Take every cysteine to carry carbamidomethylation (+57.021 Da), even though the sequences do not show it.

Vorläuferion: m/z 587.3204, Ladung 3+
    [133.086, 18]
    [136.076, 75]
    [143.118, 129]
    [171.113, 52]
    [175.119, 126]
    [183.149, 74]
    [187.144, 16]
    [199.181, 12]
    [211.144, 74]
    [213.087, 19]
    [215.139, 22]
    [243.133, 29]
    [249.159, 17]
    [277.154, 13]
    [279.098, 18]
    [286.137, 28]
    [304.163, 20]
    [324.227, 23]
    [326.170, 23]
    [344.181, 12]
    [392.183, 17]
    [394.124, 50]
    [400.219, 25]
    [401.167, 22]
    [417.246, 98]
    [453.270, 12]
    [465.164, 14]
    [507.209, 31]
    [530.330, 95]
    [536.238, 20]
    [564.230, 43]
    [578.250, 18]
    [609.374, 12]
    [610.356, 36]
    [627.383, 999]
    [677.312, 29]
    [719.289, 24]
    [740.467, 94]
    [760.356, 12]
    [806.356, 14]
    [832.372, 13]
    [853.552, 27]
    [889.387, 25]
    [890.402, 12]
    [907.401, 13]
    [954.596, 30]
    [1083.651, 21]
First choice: AVDDYIETLIPLLER, probability 0.99
Mods: none | Precursor error: -0.6 ppm | Explained intensity: 94% | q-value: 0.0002
Interpreted peaks: 136.076 Imm-Y; 143.118 a2+; 171.113 b2+; 175.119 y1+; 183.149 internal IP-CO; 187.144 internal TL-CO; 211.144 internal IP; 215.139 internal TL; 243.133 internal IE; 249.159 internal YI-CO; 277.154 internal YI; 279.098 internal DY; 286.137 b3+; 304.163 y2+; 324.227 internal LIP; 326.170 internal IET-H2O; 344.181 internal IET; 392.183 internal DYI; 394.124 internal DDY; 400.219 y3-NH3+; 401.167 b4+; 417.246 y3+; 453.270 internal PLLE; 507.209 internal DDYI; 530.330 y4+; 536.238 a5+; 564.230 b5+; 609.374 y5-H2O+; 610.356 y5-NH3+; 627.383 y5+; 677.312 b6+; 740.467 y6+; 806.356 b7+; 853.552 y7+; 889.387 b8-H2O+; 907.401 b8+; 954.596 y8+; 1083.651 y9+

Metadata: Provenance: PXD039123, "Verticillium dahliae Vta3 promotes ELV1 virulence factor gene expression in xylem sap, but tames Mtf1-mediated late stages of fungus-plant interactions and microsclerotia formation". The sample was sourced from Verticillium dahliae JR2. The study examines how the transcription factor Vta3 of the tomato wilt fungus Verticillium dahliae controls virulence genes and the regulator Mtf1. For proteomics, GFP-Trap pull-downs from the wild type, a free-GFP strain and a Vta3-GFP strain tested whether Mtf1 co-purifies with Vta3. Sample details: strain: JR2; material: mycelium; medium: potato dextrose medium; time: 5 days growth; extract: GFP-Trap pull-down eluate. Protease for the digest: trypsin. Measured on Q Exactive HF. Fragment m/z values are singly charged equivalents where a charge could be assigned, and as recorded otherwise.